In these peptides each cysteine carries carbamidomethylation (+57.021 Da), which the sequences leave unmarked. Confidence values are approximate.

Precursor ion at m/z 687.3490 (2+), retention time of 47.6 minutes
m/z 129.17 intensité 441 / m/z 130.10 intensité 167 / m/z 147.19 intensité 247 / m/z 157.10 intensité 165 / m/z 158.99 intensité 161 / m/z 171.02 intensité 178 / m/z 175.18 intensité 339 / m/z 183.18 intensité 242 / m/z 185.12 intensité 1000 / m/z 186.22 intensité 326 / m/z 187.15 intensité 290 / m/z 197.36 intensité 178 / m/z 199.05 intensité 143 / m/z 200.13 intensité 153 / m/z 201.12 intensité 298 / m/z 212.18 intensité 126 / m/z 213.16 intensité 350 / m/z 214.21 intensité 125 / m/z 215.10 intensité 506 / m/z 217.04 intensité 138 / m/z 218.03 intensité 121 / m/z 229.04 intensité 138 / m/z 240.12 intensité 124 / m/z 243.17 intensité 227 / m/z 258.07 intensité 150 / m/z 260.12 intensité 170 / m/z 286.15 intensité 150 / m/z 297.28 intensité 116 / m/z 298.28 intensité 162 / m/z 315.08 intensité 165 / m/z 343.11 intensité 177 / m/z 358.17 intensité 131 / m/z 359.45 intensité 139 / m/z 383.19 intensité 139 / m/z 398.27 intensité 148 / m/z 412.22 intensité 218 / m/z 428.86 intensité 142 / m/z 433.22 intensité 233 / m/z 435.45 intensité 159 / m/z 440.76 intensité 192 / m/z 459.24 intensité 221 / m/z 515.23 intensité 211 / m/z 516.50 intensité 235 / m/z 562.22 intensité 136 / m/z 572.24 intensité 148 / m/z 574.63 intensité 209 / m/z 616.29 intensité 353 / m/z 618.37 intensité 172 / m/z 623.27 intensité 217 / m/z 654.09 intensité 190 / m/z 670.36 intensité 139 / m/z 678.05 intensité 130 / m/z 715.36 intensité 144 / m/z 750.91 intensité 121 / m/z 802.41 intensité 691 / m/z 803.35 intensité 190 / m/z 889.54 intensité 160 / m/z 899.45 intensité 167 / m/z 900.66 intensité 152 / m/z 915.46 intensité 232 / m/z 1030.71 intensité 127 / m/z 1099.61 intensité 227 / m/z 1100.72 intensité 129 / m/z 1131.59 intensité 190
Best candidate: EITDISVTGPGER (0.99)
Mods: none
Calculated monoisotopic mass: 1372.6834 Da
Mass error: +0.0 ppm
Share of listed intensity explained: 29%
Backbone bonds with an ion: 7 of 12
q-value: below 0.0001
Protein match: DEAD/DEAH box helicase (MSMEI_6002, I7GG60)
Measured neutral mass: 1372.683 Da
Peak identities: 157.10 [y1-H2O], 175.18 [y1], 215.10 [a2], 243.17 [b2], 286.15 [y2-H2O], 358.17 [y7 2+], 459.24 [b4], 515.23 [y5], 572.24 [b5], 616.29 [y6], 715.36 [y7], 802.41 [y8], 803.35 [y8 iso1], 915.46 [y9], 1131.59 [y11]

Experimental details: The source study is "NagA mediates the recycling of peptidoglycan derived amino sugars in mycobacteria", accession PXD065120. Sample origin: Mycolicibacterium smegmatis. Proteins were subjected to digestion with trypsin. Tandem mass spectra were obtained on Orbitrap Fusion. MS2 resolution: low (0.5 m/z tolerance).